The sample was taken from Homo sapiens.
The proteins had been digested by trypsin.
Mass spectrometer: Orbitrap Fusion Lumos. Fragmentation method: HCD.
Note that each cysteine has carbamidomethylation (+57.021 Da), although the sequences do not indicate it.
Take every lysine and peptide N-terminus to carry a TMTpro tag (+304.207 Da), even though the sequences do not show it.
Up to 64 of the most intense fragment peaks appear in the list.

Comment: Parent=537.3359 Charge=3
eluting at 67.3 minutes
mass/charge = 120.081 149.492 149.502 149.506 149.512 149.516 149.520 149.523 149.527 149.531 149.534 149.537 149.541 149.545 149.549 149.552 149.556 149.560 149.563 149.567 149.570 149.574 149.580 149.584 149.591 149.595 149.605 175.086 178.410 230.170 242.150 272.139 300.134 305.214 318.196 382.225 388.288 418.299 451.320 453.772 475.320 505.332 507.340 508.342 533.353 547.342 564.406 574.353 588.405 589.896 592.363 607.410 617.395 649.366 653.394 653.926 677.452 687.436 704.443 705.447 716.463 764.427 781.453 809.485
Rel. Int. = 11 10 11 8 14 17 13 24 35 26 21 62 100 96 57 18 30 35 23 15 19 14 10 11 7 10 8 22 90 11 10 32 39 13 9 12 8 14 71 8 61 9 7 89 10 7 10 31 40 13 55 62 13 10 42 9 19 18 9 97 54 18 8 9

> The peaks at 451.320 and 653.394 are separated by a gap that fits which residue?
Spacing 202.074 -> tryptophan (W) with oxidation, residue mass 202.074.

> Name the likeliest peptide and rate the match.
#1 GLLQLQW(ox)K	90%

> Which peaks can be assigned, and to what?
451.320 [y1+] | 475.320 [b2+] | 716.463 [b4+] | 653.394 [y2+] | 588.405 [b3+] | 764.427 [y3-NH3+] | 305.214 [intact tag] | 781.453 [y3+]

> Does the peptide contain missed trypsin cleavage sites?
Count: 0.

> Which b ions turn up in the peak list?
b2, b3 and b4.

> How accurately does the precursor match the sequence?
Referenced to the computed m/z of 537.3356, the error is +0.6 ppm.